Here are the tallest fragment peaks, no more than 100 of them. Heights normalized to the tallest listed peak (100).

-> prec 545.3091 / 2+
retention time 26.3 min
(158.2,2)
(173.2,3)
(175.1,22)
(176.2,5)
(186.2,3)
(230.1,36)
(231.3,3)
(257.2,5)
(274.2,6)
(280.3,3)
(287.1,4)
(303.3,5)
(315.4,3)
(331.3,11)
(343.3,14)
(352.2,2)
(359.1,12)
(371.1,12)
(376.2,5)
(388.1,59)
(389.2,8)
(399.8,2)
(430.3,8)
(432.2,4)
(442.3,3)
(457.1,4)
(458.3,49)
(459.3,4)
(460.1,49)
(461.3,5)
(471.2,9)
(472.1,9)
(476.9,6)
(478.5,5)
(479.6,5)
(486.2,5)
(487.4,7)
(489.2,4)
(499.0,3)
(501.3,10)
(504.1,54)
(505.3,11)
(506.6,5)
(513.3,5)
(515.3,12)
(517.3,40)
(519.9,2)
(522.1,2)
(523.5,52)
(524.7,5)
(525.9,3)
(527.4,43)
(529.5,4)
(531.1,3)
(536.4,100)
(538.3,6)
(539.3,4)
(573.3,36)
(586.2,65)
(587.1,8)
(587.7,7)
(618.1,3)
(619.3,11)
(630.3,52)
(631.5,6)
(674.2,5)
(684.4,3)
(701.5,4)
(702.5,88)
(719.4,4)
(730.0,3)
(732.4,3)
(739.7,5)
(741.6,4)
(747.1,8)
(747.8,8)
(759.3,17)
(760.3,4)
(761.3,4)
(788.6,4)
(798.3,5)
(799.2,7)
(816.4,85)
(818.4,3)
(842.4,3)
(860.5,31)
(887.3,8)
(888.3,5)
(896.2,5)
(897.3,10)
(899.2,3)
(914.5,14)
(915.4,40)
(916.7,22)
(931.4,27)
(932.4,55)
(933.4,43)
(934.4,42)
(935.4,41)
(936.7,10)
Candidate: [+229.1629]-TEIENVR
Confidence: near certain, 99%
Alternative assignments: none in contention
Mods: a TMT 6/10/11-plex tag on the N-terminus | Monoisotopic mass: 1088.6029 Da | Explained intensity: 37% | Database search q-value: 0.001 | Precursor neutral mass: 1088.604 Da
Explained peaks:
m/z 175.1: y(1)
m/z 274.2: y(2)
m/z 303.3: a(1)
m/z 331.3: b(1)
m/z 371.1: y(3)-NH3 or y(6)-H2O^2
m/z 388.1: y(3)
m/z 389.2: y(3)+i
m/z 432.2: a(2)
m/z 442.3: b(2)-H2O
m/z 460.1: b(2)
m/z 461.3: b(2)+i
m/z 517.3: y(4)
m/z 536.4: precursor-H2O^2
m/z 573.3: b(3)
m/z 630.3: y(5)
m/z 631.5: y(5)+i
m/z 684.4: b(4)-H2O
m/z 759.3: y(6)
m/z 760.3: y(6)+i
m/z 816.4: b(5)
m/z 897.3: b(6)-H2O
m/z 915.4: b(6)

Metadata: The study covers Homo sapiens and Mus musculus. Conditions of this sample: material: hippocampus; tmt channels: Ubqln2 knockout and wild type littermates mixed; method: TMT10-plex SPS-MS3, Orbitrap Fusion; fraction: 6. enzyme=trypsin. The experiment used CID for fragmentation. Fragment masses are of low resolution, good to about 0.5 m/z.